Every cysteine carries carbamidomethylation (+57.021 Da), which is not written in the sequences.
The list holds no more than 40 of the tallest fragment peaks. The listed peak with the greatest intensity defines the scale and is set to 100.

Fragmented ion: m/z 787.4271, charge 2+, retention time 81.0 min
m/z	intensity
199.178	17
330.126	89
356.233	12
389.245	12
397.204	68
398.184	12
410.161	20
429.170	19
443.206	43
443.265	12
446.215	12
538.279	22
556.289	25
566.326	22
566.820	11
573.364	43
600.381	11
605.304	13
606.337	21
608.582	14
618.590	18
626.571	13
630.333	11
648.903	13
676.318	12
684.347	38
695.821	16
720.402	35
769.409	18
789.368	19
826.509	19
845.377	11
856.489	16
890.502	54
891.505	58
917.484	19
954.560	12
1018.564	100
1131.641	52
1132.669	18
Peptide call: EAEIIQGIM[Oxidation]ALLTR - 99%
PTMs: oxidation on M9
Mass error: -9.4 ppm
Bond coverage: 7 of 13
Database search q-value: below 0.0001
Neutral mass: 1572.840 Da
Residues whose order the peaks leave open: E1-E3, G7-I8, A10-L11, L12-R14
Assigned peaks: b3 = 330.126 | y3 = 389.245 | b4 = 443.206 | b5-H2O = 538.279 | b5 = 556.289 | y10^2+ = 566.326 | y5 = 573.364 | b6 = 684.347 | y6 = 720.402 | y8-CH4SO = 826.509 | y8 = 890.502 | y8 13C = 891.505 | y9-CH4SO = 954.560 | y9 = 1018.564 | y10 = 1131.641

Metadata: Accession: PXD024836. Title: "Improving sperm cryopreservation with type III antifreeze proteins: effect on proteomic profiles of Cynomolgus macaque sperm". The sample was digested using trypsin. Run on timsTOF Pro.